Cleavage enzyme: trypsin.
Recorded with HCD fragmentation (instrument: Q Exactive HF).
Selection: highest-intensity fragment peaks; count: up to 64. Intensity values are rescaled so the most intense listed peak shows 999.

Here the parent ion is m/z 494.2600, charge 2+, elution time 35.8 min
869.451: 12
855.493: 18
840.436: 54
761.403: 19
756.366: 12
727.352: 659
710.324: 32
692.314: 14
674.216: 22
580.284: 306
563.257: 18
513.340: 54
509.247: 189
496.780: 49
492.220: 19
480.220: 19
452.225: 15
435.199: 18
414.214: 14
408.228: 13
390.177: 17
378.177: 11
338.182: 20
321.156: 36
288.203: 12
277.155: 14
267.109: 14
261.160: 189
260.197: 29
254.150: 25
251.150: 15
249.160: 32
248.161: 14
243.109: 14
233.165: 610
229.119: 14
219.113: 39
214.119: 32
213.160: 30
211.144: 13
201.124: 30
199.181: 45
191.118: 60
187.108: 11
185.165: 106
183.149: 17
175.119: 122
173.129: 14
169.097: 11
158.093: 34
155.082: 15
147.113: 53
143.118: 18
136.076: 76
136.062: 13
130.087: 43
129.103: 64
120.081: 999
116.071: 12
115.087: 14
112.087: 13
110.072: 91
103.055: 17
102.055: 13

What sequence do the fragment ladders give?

A neutral mass of 986.505 Da follows from the precursor at m/z 494.2600 with charge 2+.

y series (read from the C-terminus; start 19.018, water plus a proton):
y1 175.119: +156.101 = R
y2 338.182: +163.063 = Y
y3 452.225: +114.043 = N
y4 509.247: +57.022 = G
y5 580.284: +71.037 = A
y6 727.352: +147.068 = F
y7 840.436: +113.084 = L/I
From the last y ion up to MH+: 147.08 = F

From the N-terminus, the b series, with one proton (1.007) as its origin:
b2 261.160: +260.153 = possibly F + L/I (order not shown)
b3 408.228: +147.068 = F

Match: FLFAGNYR, calculated mass 986.497 Da. The steps do not tell L from I, so the letters chosen there are not shown by the ladders.

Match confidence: 0.99
Assigned peaks: 175.12 y1, 338.18 y2, 452.23 y3, 509.25 y4, 580.28 y5, 727.35 y6, 840.44 y7, 261.16 b2, 408.23 b3, 158.09 y1-NH3, 321.16 y2-NH3, 435.20 y3-NH3, 492.22 y4-NH3, 563.26 y5-NH3, 710.32 y6-NH3, 233.17 a2, 191.12 int(FA-CO), 219.11 int(FA), 243.11 int(AGN), 390.18 int(FAGN), 112.09 imm R-NH3, 120.08 imm F, 136.08 imm Y